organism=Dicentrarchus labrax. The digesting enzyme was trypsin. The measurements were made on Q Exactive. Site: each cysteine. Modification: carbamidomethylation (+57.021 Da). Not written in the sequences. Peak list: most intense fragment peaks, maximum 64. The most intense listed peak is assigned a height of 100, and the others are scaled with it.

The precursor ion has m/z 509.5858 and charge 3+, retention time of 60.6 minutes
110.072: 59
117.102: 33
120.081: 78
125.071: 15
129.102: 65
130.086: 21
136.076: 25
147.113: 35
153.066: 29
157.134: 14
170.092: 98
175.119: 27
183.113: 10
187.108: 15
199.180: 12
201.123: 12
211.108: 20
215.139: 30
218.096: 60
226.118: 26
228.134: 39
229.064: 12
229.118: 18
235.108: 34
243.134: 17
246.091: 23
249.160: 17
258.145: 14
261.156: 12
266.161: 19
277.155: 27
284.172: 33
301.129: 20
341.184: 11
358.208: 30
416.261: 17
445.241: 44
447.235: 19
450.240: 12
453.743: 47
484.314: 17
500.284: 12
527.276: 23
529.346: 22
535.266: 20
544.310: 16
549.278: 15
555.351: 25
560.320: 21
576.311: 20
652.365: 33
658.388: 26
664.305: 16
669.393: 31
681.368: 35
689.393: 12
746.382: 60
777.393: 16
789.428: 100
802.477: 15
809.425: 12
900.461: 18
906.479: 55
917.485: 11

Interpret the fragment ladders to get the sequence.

Precursor m/z = 509.5858, charge = 3+, neutral mass = 1525.736 Da.

Starting from water plus a proton (19.018), the y series reads from the C-terminus:
y1 147.113: +128.095 = K
y2 261.156: +114.043 = N
y3 358.208: +97.052 = P
y4 445.241: +87.033 = S
y5 544.310: +99.069 = V
y6 681.368: +137.058 = H
y7 809.425: +128.057 = Q
y8 906.479: +97.054 = P
Step from the last y ion to MH+: 620.26 = an unresolved gap

The steps fix [gap 620.26]PQHVSPNK, where a mass stands for residues that they leave open.

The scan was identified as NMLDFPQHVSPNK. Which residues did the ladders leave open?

The gap of 620.26 is NMLDF, calculated 620.263.
Peptide mass: 1525.735 Da (calculated).

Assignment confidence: 99%
Fragment matches: 110.072 imm H, 120.081 imm F, 129.102 y1-18, 130.086 y1-17, 147.113 y1, 218.096 a2, 229.064 b2-17, 246.091 b2, 261.156 y2, 341.184 y6^2+, 358.208 y3, 445.241 y4, 453.743 y8^2+, 527.276 y9^2+, 544.310 y5, 549.278 PQHVS internal, 681.368 y6, 809.425 y7, 906.479 y8
Probably mixed in: KELIANLGEIYHK, 3+, precursor 509.96. Ions: 258.145 b2, 284.172 y2, 447.235 y3, 484.314 b4, 555.351 b5, 560.320 y4, 669.393 b6, 746.382 y6